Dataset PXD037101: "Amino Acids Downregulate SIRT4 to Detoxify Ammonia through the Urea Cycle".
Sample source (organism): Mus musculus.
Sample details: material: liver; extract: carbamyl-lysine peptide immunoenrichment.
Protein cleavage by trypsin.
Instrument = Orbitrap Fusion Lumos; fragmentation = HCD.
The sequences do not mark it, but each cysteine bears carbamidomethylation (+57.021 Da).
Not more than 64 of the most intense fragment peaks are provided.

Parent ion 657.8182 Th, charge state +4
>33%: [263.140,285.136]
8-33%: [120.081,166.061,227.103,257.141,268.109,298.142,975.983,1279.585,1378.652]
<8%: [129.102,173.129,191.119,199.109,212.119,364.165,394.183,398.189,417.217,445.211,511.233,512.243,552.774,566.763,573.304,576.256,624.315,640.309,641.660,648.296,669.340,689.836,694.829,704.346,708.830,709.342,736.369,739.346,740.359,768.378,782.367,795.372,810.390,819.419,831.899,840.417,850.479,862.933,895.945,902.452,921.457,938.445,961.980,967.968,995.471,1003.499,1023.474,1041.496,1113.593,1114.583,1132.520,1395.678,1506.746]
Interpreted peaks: 263.140 y2 +PF, 394.183 y3 +M, 285.136 b2 +FH, 511.233 b4 +PE, 648.296 b5 +H, 795.372 b6 +F, 398.189 b6^2, 1023.474 b8 +LD, 512.243 b8^2, 1279.585 b11 +AQG, 640.309 b11^2, 708.830 b12^2 +H, 782.367 b13^2 +F, 831.899 b14^2 +V, 895.945 b15^2 +K, 257.141 a2, 199.109 int PE-28, 227.103 int PE, 298.142 int PEA, 364.165 int HPE, 445.211 int PEAF, 576.256 int PEAFM, 624.315 int PEHFL, 739.346 int PEHFLD, 120.081 immonium F
First choice: FHPEHFLDAQGHFVKPEAFMPF
Probability correct: 98%
Modifications: none
Molecular formula: C127H170N30O30S
Calculated monoisotopic mass: 2627.2420 Da
Precursor error: +0.6 ppm
Explained intensity: 63%
Bonds covered: 12 of 21
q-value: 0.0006
Neutral mass: 2627.244 Da
Residues the ladder does not order: F1-H2, P3-E4, L7-D8, A9-G11, P16-F19, P21-F22